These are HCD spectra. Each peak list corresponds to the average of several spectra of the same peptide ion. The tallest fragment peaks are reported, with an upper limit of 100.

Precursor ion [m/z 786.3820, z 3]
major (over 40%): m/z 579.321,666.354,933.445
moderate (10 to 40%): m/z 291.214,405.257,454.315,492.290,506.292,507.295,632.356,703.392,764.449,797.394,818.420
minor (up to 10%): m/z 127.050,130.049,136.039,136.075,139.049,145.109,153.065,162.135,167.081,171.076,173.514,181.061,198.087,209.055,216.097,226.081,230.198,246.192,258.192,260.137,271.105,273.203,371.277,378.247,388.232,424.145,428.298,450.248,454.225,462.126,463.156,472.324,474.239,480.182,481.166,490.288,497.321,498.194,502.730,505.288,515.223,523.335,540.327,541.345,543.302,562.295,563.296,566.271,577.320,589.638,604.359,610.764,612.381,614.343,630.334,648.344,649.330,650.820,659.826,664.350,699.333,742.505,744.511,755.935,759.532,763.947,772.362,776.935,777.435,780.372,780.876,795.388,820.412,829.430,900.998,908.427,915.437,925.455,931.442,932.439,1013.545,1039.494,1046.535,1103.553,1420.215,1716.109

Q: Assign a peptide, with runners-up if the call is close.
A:
- [iTRAQ4plex]-LLTC[Carbamidomethyl]ADDIGNTNQMSSSNK[iTRAQ4plex] (99%)

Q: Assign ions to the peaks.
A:
ion	m/z
y1 +K[iTRAQ4plex]	291.214
y2 +N	405.257
y3 +S	492.290
y4 +S	579.321
y5 +S	666.354
y6 +M	797.394
y7 +Q	925.455
y8 +N	1039.494
b1 +[iTRAQ4plex]-L	258.192
b2 +L	371.277
b3 +T	472.324
b4 +C[Carbamidomethyl]	632.356
b5 +A	703.392
b6 +D	818.420
b7 +D	933.445
b8 +I	1046.535
b9 +G	1103.553
y1-H2O	273.203
y2-NH3	388.232
y4-NH3	562.295
y5-H2O	648.344
y5-NH3	649.330
y7-NH3	908.427
y7-H2O++	454.225
b3-H2O	454.315
b4-H2O	614.343
b7-H2O	915.437
a1	230.198
a4	604.359
parent-H2O+++	780.372
internal NT-H2O	198.087
internal NT	216.097
internal C[Carbamidomethyl]ADD	462.126
cleaved tag	145.109

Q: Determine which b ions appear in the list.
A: b1, b2, b3, b4, b5, b6, b7, b8 and b9.

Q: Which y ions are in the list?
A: y1, y2, y3, y4, y5, y6, y7 and y8.